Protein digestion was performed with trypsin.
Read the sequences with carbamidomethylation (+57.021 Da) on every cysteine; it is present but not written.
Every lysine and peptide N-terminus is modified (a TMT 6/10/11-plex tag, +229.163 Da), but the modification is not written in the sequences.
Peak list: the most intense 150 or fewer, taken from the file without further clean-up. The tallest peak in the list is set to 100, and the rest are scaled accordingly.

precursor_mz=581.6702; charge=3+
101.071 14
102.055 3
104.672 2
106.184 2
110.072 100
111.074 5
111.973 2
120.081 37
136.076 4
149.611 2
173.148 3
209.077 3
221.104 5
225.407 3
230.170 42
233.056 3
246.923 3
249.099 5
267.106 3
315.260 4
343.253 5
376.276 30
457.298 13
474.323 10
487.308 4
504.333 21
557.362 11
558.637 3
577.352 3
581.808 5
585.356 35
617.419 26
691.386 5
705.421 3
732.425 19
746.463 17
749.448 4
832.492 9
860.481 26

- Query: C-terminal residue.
  That is lysine (K).

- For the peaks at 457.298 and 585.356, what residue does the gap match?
  Delta = 128.058; match: glutamine (Q) (residue mass 128.059).

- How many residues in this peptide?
  It contains 10 residues.

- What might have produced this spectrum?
  LNQFQHELQK, confident

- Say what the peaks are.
  101.071 (immonium Q); 102.055 (immonium E); 110.072 (immonium H); 111.074 (immonium H isotope); 120.081 (immonium F); 230.170 (cleaved tag); 315.260 (a1); 343.253 (b1); 376.276 (y1); 457.298 (b2); 487.308 (y2-NH3); 504.333 (y2); 557.362 (a3); 585.356 (b3); 617.419 (y3); 732.425 (b4); 746.463 (y4); 832.492 (a5); 860.481 (b5)

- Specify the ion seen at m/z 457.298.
  The ion b2 gives the peak at m/z 457.298; it corresponds to the first 2 residues (LN), charge 1+.

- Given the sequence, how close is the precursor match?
  Computed m/z 581.6700, giving +0.4 ppm error.

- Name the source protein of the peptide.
  TANK-binding kinase 1-binding protein 1 (TBKBP1, A7MCY6), residues 110 to 119.